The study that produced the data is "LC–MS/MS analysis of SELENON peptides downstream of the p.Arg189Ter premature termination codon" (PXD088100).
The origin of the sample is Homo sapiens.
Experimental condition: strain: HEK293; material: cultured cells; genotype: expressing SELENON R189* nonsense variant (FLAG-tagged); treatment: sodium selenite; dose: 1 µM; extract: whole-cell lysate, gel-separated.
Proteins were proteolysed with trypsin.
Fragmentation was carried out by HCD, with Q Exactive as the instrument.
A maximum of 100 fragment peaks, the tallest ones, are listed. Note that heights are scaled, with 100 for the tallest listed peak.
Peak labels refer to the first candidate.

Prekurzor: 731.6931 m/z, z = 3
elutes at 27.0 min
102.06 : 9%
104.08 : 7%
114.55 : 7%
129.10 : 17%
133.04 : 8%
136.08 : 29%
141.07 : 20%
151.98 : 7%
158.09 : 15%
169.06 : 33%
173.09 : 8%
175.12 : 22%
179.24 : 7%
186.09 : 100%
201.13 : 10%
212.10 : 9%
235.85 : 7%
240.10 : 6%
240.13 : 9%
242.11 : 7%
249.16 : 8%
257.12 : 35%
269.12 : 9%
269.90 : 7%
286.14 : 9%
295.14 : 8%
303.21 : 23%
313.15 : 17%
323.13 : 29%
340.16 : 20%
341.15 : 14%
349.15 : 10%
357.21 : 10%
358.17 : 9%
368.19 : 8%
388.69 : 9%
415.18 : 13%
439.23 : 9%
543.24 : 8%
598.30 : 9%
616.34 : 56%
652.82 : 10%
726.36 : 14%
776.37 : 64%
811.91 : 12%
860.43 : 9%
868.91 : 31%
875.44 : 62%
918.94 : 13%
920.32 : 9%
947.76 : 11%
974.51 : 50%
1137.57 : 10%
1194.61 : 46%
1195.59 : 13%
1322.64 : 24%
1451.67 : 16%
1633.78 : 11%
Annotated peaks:
mz,ion
175.12,y1
303.21,y2
616.34,y5
776.37,y6
388.69,y6²⁺
875.44,y7
974.51,y8
1137.57,y9
868.91,y15²⁺
186.09,b2
257.12,b3
358.17,b4
652.82,y11-H2O²⁺
169.06,b2-NH3
240.10,b3-NH3
340.16,b4-H2O
341.15,b4-NH3
439.23,b5-H2O
158.09,a2
173.09,internal AT
201.13,internal TV
286.14,internal DGL
349.15,internal QGY
415.18,internal DGLE
102.06,immonium E
133.04,immonium C(cam)
136.08,immonium Y
Shortlist:
1. ANATVDGLEQGYVVC(cam)PSEKR 99%
Calculated monoisotopic mass: 2192.0532 Da | Explained intensity: 63% | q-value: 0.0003 | Neutral mass: 2192.057 Da